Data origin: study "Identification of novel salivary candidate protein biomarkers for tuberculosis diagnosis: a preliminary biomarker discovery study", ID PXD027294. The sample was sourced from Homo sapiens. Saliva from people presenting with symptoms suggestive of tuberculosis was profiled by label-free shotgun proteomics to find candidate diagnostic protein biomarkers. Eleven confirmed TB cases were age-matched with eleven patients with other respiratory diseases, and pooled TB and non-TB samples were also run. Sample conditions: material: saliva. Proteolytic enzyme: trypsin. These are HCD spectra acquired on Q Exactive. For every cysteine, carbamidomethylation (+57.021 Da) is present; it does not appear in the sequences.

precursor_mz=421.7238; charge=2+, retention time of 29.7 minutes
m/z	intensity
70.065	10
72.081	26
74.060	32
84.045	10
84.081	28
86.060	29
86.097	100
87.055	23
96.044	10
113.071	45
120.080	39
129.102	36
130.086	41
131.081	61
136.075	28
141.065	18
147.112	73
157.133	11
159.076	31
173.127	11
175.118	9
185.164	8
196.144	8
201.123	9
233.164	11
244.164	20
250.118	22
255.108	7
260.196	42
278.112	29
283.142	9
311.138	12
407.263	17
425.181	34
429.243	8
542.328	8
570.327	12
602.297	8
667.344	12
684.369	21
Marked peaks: 147.112 = y1, 260.196 = y2, 407.263 = y3, 570.327 = y4, 684.369 = y5, 159.076 = b2, 129.102 = y1-18, 130.086 = y1-17, 667.344 = y5-17, 141.065 = b2-18, 255.108 = b3-18, 131.081 = a2, 250.118 = internal NY-28, 278.112 = internal NY, 283.142 = internal YF-28, 311.138 = internal YF, 425.181 = internal NYF, 74.060 = imm T, 84.081 = imm K-17, 86.097 = imm L/I, 87.055 = imm N, 120.080 = imm F, 136.075 = imm Y
Interpretation: GTNYFIK
Confidence: confident, 99%
Alternatives: none found
Modified residues: none
Formula: C40H59N9O11
Precursor mass error: -0.4 ppm
Bond coverage: 5 of 6
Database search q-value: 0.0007
Taxon: Homo sapiens
Precursor neutral mass: 841.433 Da
Cleavage: one end was not made by the enzyme